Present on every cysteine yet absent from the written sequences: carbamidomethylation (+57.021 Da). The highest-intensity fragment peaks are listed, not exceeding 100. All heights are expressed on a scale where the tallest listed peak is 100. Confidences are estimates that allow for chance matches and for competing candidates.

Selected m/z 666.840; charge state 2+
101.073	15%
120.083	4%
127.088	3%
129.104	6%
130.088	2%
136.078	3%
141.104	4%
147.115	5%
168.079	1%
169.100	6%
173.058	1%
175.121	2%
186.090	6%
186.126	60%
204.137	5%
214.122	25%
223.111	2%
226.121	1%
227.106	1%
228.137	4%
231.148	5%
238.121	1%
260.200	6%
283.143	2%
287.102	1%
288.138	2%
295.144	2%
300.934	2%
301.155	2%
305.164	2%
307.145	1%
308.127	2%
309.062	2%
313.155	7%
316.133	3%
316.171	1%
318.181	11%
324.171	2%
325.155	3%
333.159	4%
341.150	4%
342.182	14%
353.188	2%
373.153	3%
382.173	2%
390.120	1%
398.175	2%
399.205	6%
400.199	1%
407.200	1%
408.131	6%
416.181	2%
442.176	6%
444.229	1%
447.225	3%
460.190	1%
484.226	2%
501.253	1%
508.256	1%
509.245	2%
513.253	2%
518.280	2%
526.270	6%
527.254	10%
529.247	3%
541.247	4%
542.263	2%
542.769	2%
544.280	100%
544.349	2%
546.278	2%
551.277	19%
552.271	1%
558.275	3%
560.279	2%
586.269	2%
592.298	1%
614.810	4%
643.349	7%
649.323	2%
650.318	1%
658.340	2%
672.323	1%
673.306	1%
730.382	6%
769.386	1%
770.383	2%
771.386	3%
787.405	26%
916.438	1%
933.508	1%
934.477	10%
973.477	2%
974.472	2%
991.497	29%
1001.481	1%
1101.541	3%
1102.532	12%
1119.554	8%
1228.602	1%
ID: NVQGFGSVPENGK [almost certain]
PTMs: none | Theoretical neutral mass: 1331.6470 Da | Intensity explained: 78% | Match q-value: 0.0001 | Precursor neutral mass: 1331.665 Da | Stretches of unproven order: N1-V2
What each peak is: 147.115: y1, 204.137: y2, 318.181: y3, 447.225: y4, 544.280: y5, 643.349: y6, 730.382: y7, 787.405: y8, 934.477: y9, 991.497: y10, 1119.554: y11, 560.279: y11^2+, 214.122: b2, 342.182: b3, 399.205: b4, 546.278: b5, 129.104: y1-H2O, 130.088: y1-NH3, 301.155: y3-NH3, 526.270: y5-H2O, 527.254: y5-NH3, 770.383: y8-NH3, 974.472: y10-NH3, 1101.541: y11-H2O, 1102.532: y11-NH3, 551.277: y11-H2O^2+, 324.171: b3-H2O, 325.155: b3-NH3, 382.173: b4-NH3, 529.247: b5-NH3, 586.269: b6-NH3, 672.323: b7-H2O, 673.306: b7-NH3, 771.386: b8-H2O, 186.126: a2, 518.280: a5, 186.090: QG internal, 227.106: PE internal, 228.137: VQ internal, 333.159: QGF internal, 341.150: PEN internal, 398.175: PENG internal, 101.073: imm. Q, 120.083: imm. F

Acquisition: The proteins were cleaved with trypsin. Instrument = Q Exactive HF-X; fragmentation = HCD.